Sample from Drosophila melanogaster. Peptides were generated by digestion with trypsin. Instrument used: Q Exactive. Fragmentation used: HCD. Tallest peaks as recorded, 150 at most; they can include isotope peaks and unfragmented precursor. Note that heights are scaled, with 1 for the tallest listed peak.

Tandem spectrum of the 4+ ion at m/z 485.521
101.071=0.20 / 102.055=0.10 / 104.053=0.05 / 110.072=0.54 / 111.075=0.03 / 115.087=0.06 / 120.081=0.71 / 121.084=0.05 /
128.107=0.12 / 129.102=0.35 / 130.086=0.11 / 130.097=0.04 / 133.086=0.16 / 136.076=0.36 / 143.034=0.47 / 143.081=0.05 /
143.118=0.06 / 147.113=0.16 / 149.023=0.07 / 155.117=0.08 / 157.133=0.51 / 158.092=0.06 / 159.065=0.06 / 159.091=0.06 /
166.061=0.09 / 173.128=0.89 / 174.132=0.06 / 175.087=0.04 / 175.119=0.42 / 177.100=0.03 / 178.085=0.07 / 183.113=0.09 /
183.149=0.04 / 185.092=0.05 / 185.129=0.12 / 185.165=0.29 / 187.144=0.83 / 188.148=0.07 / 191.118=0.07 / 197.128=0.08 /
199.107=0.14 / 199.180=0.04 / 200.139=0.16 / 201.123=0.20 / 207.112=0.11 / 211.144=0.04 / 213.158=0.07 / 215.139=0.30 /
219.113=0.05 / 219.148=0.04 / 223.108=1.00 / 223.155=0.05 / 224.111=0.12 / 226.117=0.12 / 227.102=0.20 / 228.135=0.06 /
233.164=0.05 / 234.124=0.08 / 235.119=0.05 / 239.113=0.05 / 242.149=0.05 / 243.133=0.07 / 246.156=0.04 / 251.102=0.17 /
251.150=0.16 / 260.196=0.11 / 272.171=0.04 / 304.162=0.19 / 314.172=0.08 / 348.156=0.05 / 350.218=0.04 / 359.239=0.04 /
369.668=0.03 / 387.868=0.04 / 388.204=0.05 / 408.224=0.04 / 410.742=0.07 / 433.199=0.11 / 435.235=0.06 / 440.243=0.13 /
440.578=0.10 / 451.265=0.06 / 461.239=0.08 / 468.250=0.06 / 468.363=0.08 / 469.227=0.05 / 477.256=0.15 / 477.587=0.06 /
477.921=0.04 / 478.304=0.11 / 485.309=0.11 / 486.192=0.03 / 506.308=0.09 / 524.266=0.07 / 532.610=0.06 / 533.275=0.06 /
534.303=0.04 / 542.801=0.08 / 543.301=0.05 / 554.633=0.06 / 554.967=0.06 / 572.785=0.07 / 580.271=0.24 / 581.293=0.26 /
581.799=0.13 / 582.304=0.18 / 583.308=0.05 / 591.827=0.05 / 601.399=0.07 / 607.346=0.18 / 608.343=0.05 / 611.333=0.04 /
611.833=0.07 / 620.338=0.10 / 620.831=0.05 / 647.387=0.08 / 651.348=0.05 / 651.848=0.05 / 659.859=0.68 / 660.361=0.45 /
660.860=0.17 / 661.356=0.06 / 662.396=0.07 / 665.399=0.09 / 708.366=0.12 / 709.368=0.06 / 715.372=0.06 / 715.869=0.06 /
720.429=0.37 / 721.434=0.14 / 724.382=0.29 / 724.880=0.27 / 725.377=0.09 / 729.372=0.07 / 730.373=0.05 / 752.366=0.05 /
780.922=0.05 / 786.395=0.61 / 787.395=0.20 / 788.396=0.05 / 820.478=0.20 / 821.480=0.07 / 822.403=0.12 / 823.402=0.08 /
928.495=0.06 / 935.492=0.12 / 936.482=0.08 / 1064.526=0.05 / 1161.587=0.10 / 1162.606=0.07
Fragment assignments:
m/z 175.119: y1
m/z 304.162: y2
m/z 433.199: y3
m/z 580.271: y4
m/z 708.366: y5
m/z 822.403: y6
m/z 935.492: y7
m/z 468.250: y7^2
m/z 1064.526: y8
m/z 1161.587: y9
m/z 581.293: y9^2
m/z 387.868: y9^3
m/z 213.158: b2
m/z 665.399: b6
m/z 158.092: y1-NH3
m/z 524.266: y8-NH3^2
m/z 572.785: y9-NH3^2
m/z 647.387: b6-H2O
m/z 607.346: b11-H2O^2
m/z 185.165: a2
m/z 350.218: int VIH
m/z 451.265: int VIHT
m/z 102.055: imm(E)
m/z 110.072: imm(H)
m/z 120.081: imm(F)
m/z 111.075: imm(H) 13C
m/z 121.084: imm(F) 13C
m/z 388.204: y9^3 13C
m/z 581.799: y9^2 13C
m/z 582.304: y9^2 13C2
m/z 709.368: y5 13C
m/z 823.402: y6 13C
Proposed peptide: LVIHTTLPELNKFEER
Confidence: 0.99
Other possibilities: none
Chemical formula: C88H143N23O26 | Matched intensity: 23% | Bond coverage: 11 of 15 | Stretches of unproven order: L1-V2, I3-T6